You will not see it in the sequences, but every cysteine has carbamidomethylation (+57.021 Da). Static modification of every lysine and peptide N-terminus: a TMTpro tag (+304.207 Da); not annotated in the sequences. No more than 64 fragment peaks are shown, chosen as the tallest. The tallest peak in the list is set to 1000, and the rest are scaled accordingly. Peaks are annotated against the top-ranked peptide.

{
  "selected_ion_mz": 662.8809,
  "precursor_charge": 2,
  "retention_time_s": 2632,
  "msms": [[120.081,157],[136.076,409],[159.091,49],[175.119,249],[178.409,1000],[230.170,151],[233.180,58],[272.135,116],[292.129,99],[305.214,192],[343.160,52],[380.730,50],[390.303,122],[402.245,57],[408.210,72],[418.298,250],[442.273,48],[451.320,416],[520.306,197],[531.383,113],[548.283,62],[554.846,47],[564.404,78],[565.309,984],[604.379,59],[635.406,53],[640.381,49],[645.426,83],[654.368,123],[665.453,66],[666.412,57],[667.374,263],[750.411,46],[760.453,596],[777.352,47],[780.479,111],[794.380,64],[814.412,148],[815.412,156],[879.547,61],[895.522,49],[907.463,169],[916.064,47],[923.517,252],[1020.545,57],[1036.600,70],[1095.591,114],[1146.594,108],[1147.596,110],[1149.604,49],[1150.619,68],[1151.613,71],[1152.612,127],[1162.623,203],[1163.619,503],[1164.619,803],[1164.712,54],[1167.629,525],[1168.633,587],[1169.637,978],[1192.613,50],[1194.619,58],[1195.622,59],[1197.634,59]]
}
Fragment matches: y1 +R at 175.119, y3 +LN at 402.245, y4 +Y at 565.309, y6 +ND at 794.380, y7 +L at 907.463, b1 +L at 418.298, b2 +L at 531.383, b3 +N at 645.426, b4 +D at 760.453, b5 +Y at 923.517, b6 +L at 1036.600, y2-NH3 at 272.135, y4-NH3 at 548.283, y6-NH3 at 777.352, a1 at 390.303, a5 at 895.522, precursor-NH3 2+ at 654.368, internal LND at 343.160, imm. Y at 136.076, intact tag at 305.214
Leading candidate: LLNDYLNR (confidence 99%)
Chemical formula: C53[13C]7H98N14[15N]2O17
Monoisotopic mass: 1323.7471 Da
Matched intensity: 33%
Neutral mass: 1323.747 Da
Stretches of unproven order: none
Probable second peptide in the scan: TNFM[+15.9949]YQVDTLK (3+), giving y1 at 451.320, b2 at 520.306, y2 at 564.404, y3 at 665.453, b3 at 667.374, y4 at 780.479, b4 at 814.412, y5 at 879.547

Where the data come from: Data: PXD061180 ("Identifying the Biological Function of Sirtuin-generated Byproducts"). Sampled organism(s): Homo sapiens. Sample details: strain: HCT116; material: cell lysate; extract: soluble fraction after 48-58 °C heat gradient; multiplexed treatments: water control, O-acetyl-ADP-ribose, ADP-ribose, nicotinamide, NAD, AMP (1 mM each). Proteolysis: trypsin. The instrument was Orbitrap Fusion Lumos, and the fragmentation method was HCD.